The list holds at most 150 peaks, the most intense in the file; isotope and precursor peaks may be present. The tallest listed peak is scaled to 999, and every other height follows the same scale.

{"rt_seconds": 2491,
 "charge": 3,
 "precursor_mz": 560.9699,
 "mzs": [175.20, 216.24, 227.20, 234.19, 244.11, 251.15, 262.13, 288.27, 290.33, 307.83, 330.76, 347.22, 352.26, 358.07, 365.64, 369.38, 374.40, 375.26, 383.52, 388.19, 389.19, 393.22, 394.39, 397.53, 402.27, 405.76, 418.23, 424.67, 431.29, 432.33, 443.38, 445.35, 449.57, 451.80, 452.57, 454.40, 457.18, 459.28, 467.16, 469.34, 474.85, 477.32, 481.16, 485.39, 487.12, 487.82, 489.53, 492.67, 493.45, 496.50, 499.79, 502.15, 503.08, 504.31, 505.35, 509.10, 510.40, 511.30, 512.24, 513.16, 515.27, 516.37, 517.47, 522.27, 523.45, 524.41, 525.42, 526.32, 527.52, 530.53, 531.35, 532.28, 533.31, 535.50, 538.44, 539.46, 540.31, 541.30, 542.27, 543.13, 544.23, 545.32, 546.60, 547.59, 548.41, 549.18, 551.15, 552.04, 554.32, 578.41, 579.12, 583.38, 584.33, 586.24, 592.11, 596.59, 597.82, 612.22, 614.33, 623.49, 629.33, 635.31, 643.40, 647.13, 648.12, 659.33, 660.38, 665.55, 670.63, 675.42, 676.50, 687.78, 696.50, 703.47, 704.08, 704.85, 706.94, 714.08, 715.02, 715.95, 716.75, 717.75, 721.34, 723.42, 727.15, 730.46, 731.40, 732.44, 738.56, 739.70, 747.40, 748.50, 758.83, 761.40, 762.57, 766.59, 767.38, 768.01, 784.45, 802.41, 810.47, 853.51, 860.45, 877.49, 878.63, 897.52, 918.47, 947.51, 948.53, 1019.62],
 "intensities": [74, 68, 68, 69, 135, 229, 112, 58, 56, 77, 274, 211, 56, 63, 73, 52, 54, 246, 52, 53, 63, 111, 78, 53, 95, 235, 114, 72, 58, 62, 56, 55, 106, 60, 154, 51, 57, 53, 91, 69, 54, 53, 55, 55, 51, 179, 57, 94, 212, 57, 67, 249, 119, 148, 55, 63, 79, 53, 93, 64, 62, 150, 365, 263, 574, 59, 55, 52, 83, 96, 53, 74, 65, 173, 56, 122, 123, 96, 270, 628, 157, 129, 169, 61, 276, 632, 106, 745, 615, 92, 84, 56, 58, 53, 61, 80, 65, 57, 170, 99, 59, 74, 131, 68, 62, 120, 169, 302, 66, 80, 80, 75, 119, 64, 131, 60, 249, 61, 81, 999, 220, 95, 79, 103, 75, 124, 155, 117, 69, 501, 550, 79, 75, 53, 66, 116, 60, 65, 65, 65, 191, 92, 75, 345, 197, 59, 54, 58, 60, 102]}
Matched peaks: 477.32 [y4+] | 614.33 [y5+ +H] | 810.47 [y7+ +PV] | 405.76 [y7++] | 897.52 [y8+ +S] | 449.57 [y8++] | 535.50 [y10++ +AT] | 665.55 [y12++ +FI] | 715.95 [y13++ +T] | 523.45 [y14+++ +H] | 251.15 [b2+ +IH] | 352.26 [b3+ +T]
Sequences that fit:
1. IHTFIATSPVHMQAK (confidence 0.99)
Error: +3.6 ppm
Explained intensity: 16%
Bonds covered: 8 of 14
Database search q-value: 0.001
Stretches of unproven order: F4-I5, A6-T7, P9-V10, M12-K15

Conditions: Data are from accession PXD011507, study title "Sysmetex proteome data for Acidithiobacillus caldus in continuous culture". Material from Acidithiobacillus caldus was analysed. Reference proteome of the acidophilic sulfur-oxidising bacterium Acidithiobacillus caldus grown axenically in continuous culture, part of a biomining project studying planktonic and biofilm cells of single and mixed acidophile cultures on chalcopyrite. Sample conditions: strain: DSM 8584; genome: GCF_000175575.2; setting: axenic continuous culture, 38 °C; medium: Mackintosh basal salt medium with 5 mM potassium tetrathionate, pH 2.0. The sample was digested using trypsin. Run on LTQ Orbitrap Elite, fragmented with CID. The fragment scans are low resolution (about ±0.5 m/z).